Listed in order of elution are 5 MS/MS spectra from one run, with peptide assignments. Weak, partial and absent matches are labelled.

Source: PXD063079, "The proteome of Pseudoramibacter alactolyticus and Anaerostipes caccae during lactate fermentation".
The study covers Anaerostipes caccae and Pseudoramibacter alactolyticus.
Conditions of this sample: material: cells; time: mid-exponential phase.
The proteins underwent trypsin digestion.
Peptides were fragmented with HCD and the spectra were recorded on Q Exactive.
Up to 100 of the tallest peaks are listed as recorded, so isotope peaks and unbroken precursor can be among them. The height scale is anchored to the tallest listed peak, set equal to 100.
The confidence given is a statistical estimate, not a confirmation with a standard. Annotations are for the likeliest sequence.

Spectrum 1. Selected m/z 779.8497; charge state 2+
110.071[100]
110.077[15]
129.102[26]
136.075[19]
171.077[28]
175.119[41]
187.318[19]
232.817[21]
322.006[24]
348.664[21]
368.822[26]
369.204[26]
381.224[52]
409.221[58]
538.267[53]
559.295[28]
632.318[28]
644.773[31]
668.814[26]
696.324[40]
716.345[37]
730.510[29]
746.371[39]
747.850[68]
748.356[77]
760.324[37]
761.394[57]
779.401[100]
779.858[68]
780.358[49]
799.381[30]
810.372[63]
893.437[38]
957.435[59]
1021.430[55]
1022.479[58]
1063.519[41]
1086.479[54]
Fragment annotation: 175.119 -> y1, 369.204 -> y3, 760.324 -> y6, 1021.430 -> y8, 409.221 -> b4, 538.267 -> b5, 799.381 -> b7, 696.324 -> y6-64, 810.372 -> y7-64, 957.435 -> y8-64, 1086.479 -> y9-64, 381.224 -> a4, 747.850 -> p-64^2, 110.071 -> H immonium, 748.356 -> p-64^2 M+1
Potential peptides:
  ASLHEFNPM[+15.9949]M[+15.9949]GHR	90%

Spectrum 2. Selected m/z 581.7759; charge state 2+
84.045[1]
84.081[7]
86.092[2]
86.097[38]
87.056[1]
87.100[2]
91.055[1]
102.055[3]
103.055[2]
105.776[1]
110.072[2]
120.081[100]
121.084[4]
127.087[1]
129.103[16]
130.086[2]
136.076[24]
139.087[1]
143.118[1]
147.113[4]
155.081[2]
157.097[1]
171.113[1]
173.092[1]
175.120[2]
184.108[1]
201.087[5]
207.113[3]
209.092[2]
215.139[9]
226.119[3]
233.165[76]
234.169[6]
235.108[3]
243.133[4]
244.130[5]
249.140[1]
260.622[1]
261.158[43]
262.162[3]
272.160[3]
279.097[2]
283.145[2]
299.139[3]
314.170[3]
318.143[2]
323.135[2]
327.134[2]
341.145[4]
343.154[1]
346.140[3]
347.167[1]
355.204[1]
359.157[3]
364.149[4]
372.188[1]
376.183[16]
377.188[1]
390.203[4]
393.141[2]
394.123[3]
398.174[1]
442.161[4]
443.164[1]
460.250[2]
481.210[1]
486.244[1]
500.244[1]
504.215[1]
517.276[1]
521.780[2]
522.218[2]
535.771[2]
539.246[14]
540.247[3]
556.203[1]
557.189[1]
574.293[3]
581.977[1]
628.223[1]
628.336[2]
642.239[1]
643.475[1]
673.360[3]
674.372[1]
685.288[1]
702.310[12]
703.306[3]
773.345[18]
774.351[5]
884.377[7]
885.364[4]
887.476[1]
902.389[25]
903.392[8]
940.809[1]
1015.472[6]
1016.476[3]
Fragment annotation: 147.113 -> y1, 376.183 -> y3, 539.246 -> y4, 702.310 -> y5, 773.345 -> y6, 1015.472 -> y8, 261.158 -> b2, 390.203 -> b3, 902.389 -> b7, 129.103 -> y1-18, 130.086 -> y1-17, 244.130 -> y2-17, 359.157 -> y3-17, 522.218 -> y4-17, 685.288 -> y5-17, 885.364 -> y7-17, 372.188 -> b3-18, 884.377 -> b7-18, 233.165 -> a2, 173.092 -> internal-EA-28, 201.087 -> internal-EA, 207.113 -> internal-AY-28, 215.139 -> internal-LE-28, 235.108 -> internal-AY, 243.133 -> internal-LE, 279.097 -> internal-YD, 299.139 -> internal-YY-28, 314.170 -> internal-LEA, 327.134 -> internal-YY, 346.140 -> internal-EAY-18, 364.149 -> internal-EAY, 393.141 -> internal-YDN, 398.174 -> internal-AYY, 442.161 -> internal-YYD, 556.203 -> internal-YYDN, 84.045 -> E-18 immonium, 84.081 -> K-17 immonium, 86.097 -> L/I immonium, 87.056 -> N immonium, 102.055 -> E immonium, 120.081 -> F immonium, 136.076 -> Y immonium, 87.100 -> L/I immonium M+1, 121.084 -> F immonium M+1, 234.169 -> a2 M+1, 262.162 -> b2 M+1, 377.188 -> y3 M+1, 443.164 -> internal-YYD M+1, 540.247 -> y4 M+1, 774.351 -> y6 M+1, 903.392 -> b7 M+1, 1016.476 -> y8 M+1
Potential peptides:
  FLEAYYDNK	99%

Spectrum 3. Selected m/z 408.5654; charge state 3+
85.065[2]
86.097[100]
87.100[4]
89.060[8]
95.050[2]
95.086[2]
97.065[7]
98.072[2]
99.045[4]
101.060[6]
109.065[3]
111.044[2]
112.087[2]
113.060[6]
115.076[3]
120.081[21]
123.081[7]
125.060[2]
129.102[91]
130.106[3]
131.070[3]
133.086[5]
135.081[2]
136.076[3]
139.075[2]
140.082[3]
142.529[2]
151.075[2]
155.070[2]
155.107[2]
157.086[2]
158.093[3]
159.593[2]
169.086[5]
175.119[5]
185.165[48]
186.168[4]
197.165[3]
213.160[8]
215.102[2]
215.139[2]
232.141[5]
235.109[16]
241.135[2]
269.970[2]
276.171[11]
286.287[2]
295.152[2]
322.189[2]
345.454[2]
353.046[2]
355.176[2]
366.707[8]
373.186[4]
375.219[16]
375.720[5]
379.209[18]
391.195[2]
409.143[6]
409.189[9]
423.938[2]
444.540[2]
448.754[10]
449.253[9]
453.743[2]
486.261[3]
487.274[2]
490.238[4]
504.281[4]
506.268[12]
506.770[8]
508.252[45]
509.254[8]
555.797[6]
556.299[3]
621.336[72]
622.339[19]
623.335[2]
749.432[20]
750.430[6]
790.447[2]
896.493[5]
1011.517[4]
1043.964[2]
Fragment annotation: 175.119 -> y1, 232.141 -> y2, 379.209 -> y3, 508.252 -> y4, 621.336 -> y5, 749.432 -> y6, 375.219 -> y6^2, 896.493 -> y7, 448.754 -> y7^2, 1011.517 -> y8, 506.268 -> y8^2, 555.797 -> y9^2, 213.160 -> b2, 158.093 -> y1-17, 490.238 -> y4-18, 366.707 -> y6-17^2, 185.165 -> a2, 215.102 -> internal-VD, 276.171 -> internal-FK, 504.281 -> internal-DFKI, 86.097 -> L/I immonium, 112.087 -> R-17 immonium, 120.081 -> F immonium, 87.100 -> L/I immonium M+1, 186.168 -> a2 M+1, 375.720 -> y6^2 M+1, 449.253 -> y7^2 M+1, 506.770 -> y8^2 M+1, 509.254 -> y4 M+1, 556.299 -> y9^2 M+1, 622.339 -> y5 M+1, 750.430 -> y6 M+1
Potential peptides:
  LVDFKIEFGR	99%

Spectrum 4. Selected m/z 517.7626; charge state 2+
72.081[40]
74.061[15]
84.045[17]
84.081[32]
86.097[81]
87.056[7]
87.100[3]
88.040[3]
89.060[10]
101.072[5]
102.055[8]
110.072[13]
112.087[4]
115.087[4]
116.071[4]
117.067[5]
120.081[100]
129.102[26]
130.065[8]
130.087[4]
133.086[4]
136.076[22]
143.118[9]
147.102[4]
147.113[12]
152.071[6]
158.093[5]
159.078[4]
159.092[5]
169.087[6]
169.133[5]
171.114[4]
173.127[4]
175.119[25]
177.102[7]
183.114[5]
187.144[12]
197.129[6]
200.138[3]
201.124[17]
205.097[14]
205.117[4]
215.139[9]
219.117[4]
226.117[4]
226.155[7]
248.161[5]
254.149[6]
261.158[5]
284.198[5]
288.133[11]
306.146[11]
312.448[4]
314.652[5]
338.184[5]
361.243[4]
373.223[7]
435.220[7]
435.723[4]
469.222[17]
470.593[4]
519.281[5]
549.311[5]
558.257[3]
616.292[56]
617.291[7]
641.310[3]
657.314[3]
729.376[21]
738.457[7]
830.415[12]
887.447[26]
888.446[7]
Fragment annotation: 175.119 -> y1, 338.184 -> y2, 469.222 -> y3, 616.292 -> y4, 729.376 -> y5, 830.415 -> y6, 887.447 -> y7, 205.097 -> b2, 306.146 -> b3, 158.093 -> y1-17, 435.220 -> y7-18^2, 288.133 -> b3-18, 177.102 -> a2, 159.078 -> internal-GT, 187.144 -> internal-TL-28, 197.129 -> internal-TL-18, 215.139 -> internal-TL, 261.158 -> internal-LF, 74.061 -> T immonium, 86.097 -> L/I immonium, 112.087 -> R-17 immonium, 120.081 -> F immonium, 136.076 -> Y immonium, 87.100 -> L/I immonium M+1, 435.723 -> y7-18^2 M+1, 617.291 -> y4 M+1, 888.446 -> y7 M+1
Potential peptides:
  FGTLFMYR	99%

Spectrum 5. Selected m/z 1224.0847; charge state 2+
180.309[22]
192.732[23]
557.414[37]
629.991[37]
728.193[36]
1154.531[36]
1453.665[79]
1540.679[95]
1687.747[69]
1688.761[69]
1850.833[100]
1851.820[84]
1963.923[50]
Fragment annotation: 1453.665 -> y13, 1540.679 -> y14, 1687.747 -> y15, 1850.833 -> y16, 1963.923 -> y17, 1688.761 -> y15 M+1
Potential peptides:
  GLGANAIYFSPVFESSSHGYDTK	60%